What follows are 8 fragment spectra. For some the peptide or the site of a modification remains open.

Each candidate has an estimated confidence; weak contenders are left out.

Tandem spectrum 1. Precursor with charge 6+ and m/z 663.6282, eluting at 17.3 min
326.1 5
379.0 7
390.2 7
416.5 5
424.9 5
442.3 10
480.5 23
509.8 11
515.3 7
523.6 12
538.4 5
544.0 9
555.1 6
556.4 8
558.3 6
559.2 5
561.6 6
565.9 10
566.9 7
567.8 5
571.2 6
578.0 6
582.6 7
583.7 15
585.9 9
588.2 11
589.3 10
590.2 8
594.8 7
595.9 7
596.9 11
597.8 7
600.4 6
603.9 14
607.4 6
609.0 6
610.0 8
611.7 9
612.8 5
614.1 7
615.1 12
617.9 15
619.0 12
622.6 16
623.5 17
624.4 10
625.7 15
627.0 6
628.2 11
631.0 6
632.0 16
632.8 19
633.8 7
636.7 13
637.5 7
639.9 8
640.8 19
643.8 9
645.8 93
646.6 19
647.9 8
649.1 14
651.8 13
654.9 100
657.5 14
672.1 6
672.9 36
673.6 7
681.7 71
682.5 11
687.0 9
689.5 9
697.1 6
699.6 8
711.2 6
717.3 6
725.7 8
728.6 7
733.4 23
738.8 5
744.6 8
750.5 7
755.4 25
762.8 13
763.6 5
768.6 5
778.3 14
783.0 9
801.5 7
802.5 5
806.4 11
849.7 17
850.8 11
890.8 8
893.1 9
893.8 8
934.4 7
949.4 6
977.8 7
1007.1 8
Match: (tmtpro)-HGSTSGQSSSSGQHDSSSGQSSSYGQHESASHHASGR with an M+2 precursor - 0.95
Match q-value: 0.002
What each peak is: 390.2 = y4 | 893.1 = y17++ | 442.3 = b1 | 480.5 = b7++

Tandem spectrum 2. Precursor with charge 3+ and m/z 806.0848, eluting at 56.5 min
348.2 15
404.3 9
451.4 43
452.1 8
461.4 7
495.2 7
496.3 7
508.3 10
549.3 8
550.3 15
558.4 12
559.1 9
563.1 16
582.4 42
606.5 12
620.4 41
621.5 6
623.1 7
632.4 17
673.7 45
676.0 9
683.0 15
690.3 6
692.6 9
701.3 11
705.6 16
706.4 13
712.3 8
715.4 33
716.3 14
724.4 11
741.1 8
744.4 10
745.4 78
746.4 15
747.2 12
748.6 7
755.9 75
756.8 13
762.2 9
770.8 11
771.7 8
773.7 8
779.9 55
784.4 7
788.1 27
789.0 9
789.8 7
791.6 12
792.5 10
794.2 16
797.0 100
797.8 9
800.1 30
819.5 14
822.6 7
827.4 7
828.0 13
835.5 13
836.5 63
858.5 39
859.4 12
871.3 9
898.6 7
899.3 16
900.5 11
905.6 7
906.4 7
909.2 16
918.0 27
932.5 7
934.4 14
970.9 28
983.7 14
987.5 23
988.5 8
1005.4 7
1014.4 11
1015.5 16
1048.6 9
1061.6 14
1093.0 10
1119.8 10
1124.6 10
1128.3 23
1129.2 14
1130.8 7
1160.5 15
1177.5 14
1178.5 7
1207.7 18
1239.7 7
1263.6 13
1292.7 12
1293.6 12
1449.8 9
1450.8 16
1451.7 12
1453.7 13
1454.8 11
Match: (tmtpro)-SLDGASVNEN(deam)HEIYMK(tmtpro) - 0.95
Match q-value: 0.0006
What each peak is: 451.4 = y1 | 582.4 = y2 | 745.4 = y3 | 858.5 = y4 | 987.5 = y5 | 1124.6 = y6 | 1239.7 = y7 | 495.2 = y9+++ | 791.6 = y10++ | 620.4 = b3 | 748.6 = b5 | 934.4 = b7 | 1048.6 = b8 | 1177.5 = b9 | 1292.7 = b10 | 715.4 = b11++ | 779.9 = b12++ | 836.5 = b13++ | 918.0 = b14++ | 983.7 = b15++ | 827.4 = b13-H2O++ | 676.0 = y8-H2O++ or y15+++ | 800.1 = prec-H2O+++ | 621.5 = b3 M+1 | 746.4 = y3 M+1 | 859.4 = y4 M+1 | 988.5 = y5 M+1 | 1178.5 = b9 M+1 | 1293.6 = b10 M+1

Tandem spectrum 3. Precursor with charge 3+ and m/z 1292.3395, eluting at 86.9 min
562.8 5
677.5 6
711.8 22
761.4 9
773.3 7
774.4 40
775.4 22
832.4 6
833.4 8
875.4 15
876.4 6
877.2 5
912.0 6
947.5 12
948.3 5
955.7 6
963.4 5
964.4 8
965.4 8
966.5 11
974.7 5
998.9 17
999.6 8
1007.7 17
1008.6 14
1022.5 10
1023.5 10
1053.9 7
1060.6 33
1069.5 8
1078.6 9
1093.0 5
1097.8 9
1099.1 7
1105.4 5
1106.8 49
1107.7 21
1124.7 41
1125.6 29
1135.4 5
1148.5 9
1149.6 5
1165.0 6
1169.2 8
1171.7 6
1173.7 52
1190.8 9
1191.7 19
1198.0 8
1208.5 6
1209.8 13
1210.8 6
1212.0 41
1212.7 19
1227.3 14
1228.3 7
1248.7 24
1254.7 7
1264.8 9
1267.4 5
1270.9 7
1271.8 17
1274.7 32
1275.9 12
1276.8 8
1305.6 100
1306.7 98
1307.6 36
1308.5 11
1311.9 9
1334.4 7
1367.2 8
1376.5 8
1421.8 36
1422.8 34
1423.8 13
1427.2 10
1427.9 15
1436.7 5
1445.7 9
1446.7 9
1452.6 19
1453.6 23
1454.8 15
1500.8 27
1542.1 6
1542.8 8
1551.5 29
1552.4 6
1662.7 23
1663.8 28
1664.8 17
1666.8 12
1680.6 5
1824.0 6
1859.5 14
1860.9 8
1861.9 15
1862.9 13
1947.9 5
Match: (tmtpro)-K(tmtpro)QTSAPAEPFSSSSPTPLFPWFTPGSQTER with an M+1 precursor - 0.95
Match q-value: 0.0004
What each peak is: 774.4 = y7 | 875.4 = y8 | 1022.5 = y9 | 1208.5 = y10 | 1305.6 = y11 | 1452.6 = y12 | 1662.7 = y14 | 1860.9 = y16 | 1947.9 = y17 | 974.7 = y17++ | 1227.3 = y22++ | 1124.7 = b5 | 562.8 = b5++ | 1421.8 = b8 | 833.4 = b10++ | 1007.7 = b14++ | 1106.8 = b16++ | 1212.0 = b18++ | 1427.2 = b21++ | 1445.7 = y27-H2O++ | 1274.7 = b7-H2O | 1264.8 = a7 | 775.4 = y7 M+1 | 876.4 = y8 M+1 | 1125.6 = b5 M+1 | 1275.9 = b7-H2O M+1 | 1306.7 = y11 M+1 | 1422.8 = b8 M+1 | 1663.8 = y14 M+1

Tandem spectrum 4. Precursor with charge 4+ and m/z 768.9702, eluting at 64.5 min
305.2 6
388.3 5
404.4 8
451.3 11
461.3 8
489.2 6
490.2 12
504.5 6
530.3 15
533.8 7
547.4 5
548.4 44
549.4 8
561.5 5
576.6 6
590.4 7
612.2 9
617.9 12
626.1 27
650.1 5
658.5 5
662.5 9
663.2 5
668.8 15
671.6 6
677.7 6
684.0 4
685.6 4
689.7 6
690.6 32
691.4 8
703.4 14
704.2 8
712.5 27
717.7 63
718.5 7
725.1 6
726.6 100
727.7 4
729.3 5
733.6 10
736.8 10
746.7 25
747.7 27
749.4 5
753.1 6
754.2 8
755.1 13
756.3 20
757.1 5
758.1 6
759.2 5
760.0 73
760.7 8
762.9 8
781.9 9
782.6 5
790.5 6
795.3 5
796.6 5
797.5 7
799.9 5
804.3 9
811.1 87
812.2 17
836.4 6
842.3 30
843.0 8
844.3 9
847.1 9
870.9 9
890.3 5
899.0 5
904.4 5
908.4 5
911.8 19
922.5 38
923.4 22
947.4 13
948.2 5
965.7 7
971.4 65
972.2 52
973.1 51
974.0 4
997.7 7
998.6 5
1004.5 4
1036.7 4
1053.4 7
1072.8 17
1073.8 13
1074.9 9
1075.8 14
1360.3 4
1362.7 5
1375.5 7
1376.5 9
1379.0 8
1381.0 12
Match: (tmtpro)-K(tmtpro)IESIAELQPK(tmtpro)PYNPK(tmtpro) with an M+1 precursor - 0.99
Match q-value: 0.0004
What each peak is: 451.3 = y1 | 548.4 = y2 | 662.5 = y3 | 922.5 = y5 | 726.6 = y7++ | 790.5 = y8++ | 847.1 = y9++ | 911.8 = y10++ | 947.4 = y11++ | 490.2 = b3++ | 690.6 = b7++ | 811.1 = b9++ | 1075.8 = b11++ | 717.7 = b11+++ | 804.3 = b13+++ | 842.3 = b14+++ | 530.3 = y2-H2O | 549.4 = y2 M+1 | 923.4 = y5 M+1

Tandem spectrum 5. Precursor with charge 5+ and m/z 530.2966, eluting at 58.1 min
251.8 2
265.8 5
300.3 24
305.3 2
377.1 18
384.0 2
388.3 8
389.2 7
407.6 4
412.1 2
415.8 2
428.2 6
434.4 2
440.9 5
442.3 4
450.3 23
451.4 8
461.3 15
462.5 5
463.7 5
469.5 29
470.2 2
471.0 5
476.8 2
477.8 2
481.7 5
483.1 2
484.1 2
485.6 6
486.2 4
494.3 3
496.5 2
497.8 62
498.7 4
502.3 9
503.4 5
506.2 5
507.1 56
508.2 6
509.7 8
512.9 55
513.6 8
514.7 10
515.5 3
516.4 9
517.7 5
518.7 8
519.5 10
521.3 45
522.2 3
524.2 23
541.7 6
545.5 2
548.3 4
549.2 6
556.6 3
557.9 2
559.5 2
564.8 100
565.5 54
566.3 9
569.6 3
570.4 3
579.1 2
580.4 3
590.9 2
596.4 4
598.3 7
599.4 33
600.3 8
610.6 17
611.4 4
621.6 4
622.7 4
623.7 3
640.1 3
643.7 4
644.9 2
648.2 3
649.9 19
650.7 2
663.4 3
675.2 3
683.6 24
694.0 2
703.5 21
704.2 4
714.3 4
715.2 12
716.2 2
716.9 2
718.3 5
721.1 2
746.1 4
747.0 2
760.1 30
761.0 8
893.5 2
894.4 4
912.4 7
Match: (tmtpro)-YTC(mmts)HVQHEGLPK(tmtpro)PLTLR with an M+1 precursor - 0.99
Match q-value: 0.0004
What each peak is: 502.3 = y4 | 599.4 = y5 | 300.3 = y5++ | 649.9 = y9++ | 718.3 = b3 | 610.6 = b7++ | 450.3 = b8+++ | 703.5 = b9++ | 469.5 = b9+++ | 760.1 = b10++ | 507.1 = b10+++ | 683.6 = b12+++ | 516.4 = y6++ or y11-H2O+++ | 600.3 = y5 M+1

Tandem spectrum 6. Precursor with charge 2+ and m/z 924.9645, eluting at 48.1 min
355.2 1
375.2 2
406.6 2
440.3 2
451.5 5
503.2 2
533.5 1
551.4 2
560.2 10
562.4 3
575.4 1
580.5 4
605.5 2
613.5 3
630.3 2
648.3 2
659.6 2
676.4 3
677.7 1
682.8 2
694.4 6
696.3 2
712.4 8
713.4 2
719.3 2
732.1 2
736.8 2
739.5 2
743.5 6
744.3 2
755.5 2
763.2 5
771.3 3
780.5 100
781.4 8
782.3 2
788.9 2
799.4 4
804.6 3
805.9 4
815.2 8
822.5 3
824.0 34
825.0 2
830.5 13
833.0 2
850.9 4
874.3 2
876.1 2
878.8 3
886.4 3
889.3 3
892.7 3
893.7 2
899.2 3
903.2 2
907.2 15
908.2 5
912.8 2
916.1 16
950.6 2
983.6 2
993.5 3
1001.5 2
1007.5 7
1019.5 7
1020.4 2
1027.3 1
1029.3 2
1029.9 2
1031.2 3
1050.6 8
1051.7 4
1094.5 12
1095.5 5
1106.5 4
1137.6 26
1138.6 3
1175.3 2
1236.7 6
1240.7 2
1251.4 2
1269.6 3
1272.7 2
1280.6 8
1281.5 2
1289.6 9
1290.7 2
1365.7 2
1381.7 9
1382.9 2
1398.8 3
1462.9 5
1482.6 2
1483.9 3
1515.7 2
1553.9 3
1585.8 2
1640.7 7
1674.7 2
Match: TTSPPEVSGYSYEK(tmtpro) - 0.99
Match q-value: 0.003
What each peak is: 580.5 = y2 | 743.5 = y3 | 830.5 = y4 | 993.5 = y5 | 1050.6 = y6 | 1137.6 = y7 | 1236.7 = y8 | 1462.9 = y10 | 732.1 = y10++ | 780.5 = y11++ | 824.0 = y12++ | 613.5 = b6 | 712.4 = b7 | 799.4 = b8 | 1019.5 = b10 | 1106.5 = b11 | 1269.6 = b12 | 562.4 = y2-H2O | 560.2 = y7-H2O++ | 815.2 = y12-H2O++ | 694.4 = b7-H2O | 1001.5 = b10-H2O | 1381.7 = b13-NH3 | 916.1 = prec-H2O++ | 713.4 = b7 M+1 | 1020.4 = b10 M+1 | 1051.7 = y6 M+1 | 1138.6 = y7 M+1

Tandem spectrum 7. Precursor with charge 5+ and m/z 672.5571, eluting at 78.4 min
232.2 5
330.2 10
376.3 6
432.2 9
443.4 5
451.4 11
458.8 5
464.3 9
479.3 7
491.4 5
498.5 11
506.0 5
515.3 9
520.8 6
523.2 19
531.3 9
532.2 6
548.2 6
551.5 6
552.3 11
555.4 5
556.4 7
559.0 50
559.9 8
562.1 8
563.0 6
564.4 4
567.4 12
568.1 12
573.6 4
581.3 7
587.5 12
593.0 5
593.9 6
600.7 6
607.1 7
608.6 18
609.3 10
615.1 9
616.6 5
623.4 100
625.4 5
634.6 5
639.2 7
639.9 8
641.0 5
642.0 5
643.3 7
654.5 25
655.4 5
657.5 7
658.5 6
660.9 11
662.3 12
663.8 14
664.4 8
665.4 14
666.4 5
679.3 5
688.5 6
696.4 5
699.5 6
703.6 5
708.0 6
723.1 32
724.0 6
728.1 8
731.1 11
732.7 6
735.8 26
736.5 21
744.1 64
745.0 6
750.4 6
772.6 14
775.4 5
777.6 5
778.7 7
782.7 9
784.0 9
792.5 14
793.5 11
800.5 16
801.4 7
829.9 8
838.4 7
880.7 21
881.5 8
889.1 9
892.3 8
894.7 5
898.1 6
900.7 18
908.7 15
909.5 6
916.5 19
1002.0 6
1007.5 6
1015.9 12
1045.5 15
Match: (tmtpro)-LQVEH(ox)TVTEEITDVDLVHAQIHVAEGR - 0.65; else anything else - 0.35
What each peak is: 232.2 = y2 | 432.2 = y4 | 531.3 = y5 | 665.4 = y12++ | 723.1 = y13++ | 772.6 = y14++ | 829.9 = y15++ | 880.7 = y16++ | 587.5 = y16+++ | 464.3 = b5++ | 615.1 = b8++ | 744.1 = b10++ | 800.5 = b11++ | 908.7 = b13++ | 1015.9 = b15++

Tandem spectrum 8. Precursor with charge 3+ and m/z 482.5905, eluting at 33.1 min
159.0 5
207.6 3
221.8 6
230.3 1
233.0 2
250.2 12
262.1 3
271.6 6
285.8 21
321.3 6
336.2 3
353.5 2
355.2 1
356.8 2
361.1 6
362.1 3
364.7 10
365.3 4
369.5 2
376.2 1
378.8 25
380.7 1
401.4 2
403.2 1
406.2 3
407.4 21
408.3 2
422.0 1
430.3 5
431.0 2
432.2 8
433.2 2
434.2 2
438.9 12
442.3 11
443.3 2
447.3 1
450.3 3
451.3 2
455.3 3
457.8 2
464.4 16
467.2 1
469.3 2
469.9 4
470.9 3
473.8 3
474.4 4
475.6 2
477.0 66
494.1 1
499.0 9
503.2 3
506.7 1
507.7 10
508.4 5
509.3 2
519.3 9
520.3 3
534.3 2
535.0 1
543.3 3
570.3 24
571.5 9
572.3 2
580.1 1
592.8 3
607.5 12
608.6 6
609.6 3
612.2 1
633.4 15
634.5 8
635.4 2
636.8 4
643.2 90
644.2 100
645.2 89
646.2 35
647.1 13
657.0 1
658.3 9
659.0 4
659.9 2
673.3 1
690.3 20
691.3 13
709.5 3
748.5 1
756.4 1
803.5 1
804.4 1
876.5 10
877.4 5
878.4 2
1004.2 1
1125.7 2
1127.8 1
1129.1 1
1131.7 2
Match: (tmtpro)-HGAWGNSAVSR - 0.99
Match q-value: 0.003
What each peak is: 262.1 = y2 | 432.2 = y4 | 519.3 = y5 | 633.4 = y6 | 690.3 = y7 | 876.5 = y8 | 438.9 = y8++ | 474.4 = y9++ | 442.3 = b1 | 221.8 = b1++ | 250.2 = b2++ | 570.3 = b3 | 285.8 = b3++ | 378.8 = b4++ | 407.4 = b5++ | 464.4 = b6++ | 507.7 = b7++ | 543.3 = b8++ | 592.8 = b9++ | 499.0 = b7-H2O++ | 477.0 = prec-H2O+++ | 159.0 = imm(W) | 433.2 = y4 M+1 | 443.3 = b1 M+1 | 520.3 = y5 M+1 | 571.5 = b3 M+1 | 634.5 = y6 M+1 | 877.4 = y8 M+1

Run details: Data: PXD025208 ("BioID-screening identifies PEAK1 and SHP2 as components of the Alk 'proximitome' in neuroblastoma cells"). The sample comes from Homo sapiens. The study used BioID proximity labelling to identify proteins near the receptor tyrosine kinase ALK in neuroblastoma cells. Cells expressing inducible ALK-BirA* fusions were stimulated with ALKAL ligands with or without the ALK inhibitor lorlatinib. Biotinylated proteins were pulled down and quantified by TMT multiplexing. Experimental condition: strain: neuroblastoma cell line expressing inducible ALK-BirA*; material: cells; extract: streptavidin pull-down of biotinylated proteins. Digestion was done with trypsin. Instrument used: Orbitrap Fusion Lumos. Fragmentation used: CID. The fragment scans are low resolution (about ±0.5 m/z).